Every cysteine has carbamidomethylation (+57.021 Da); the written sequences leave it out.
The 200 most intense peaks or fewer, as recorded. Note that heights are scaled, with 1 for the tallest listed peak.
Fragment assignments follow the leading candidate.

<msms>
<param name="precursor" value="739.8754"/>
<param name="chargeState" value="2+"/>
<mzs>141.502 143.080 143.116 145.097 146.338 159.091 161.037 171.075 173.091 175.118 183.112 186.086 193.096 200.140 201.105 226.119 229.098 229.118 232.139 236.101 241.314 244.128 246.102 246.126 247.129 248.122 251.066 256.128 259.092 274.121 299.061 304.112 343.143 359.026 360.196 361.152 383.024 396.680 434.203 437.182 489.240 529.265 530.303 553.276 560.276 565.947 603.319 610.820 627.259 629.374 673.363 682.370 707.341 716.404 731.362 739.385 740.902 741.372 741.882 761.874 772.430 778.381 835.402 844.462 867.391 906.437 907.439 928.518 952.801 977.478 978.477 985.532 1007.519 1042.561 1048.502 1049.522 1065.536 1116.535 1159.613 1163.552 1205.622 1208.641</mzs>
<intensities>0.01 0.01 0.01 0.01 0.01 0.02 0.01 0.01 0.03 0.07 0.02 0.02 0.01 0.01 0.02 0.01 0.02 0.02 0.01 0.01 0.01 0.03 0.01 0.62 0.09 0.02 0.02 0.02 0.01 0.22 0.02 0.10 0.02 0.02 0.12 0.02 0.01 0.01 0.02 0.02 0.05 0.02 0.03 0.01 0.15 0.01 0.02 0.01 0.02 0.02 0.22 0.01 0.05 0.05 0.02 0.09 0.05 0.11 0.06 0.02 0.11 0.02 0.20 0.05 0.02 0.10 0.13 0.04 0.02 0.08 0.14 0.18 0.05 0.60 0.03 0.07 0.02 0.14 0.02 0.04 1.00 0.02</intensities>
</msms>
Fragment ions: 175.12: y1 +R, 360.20: y3 +GQ, 489.24: y4 +E, 560.28: y5 +A, 673.36: y6 +L, 772.43: y7 +V, 928.52: y8 +K(+27.99), 985.53: y9 +G, 1042.56: y10 +G, 1205.62: y11 +Y, 603.32: y11 2+, 274.12: b2 +CI, 437.18: b3 +Y, 246.13: a2, 731.36: parent-NH3 2+, 186.09: int GQ, 434.20: int YGGK(+27.99), 247.13: a2 isotope
Peptide matches: {"CIYGGK(+27.99)VLAEGQR": "fairly confident, 90%"}
Mods: formylation on K6; Calculated monoisotopic mass: 1477.7347 Da; Precursor mass error: +1.0 ppm; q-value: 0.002; Precursor neutral mass: 1477.736 Da; Residues whose order the peaks leave open: C1-I2, G11-Q12

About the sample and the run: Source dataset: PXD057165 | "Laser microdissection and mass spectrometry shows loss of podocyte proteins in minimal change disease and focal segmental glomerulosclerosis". Organism(s): Homo sapiens. The peptides come from proteins digested with trypsin. Source instrument: Q Exactive.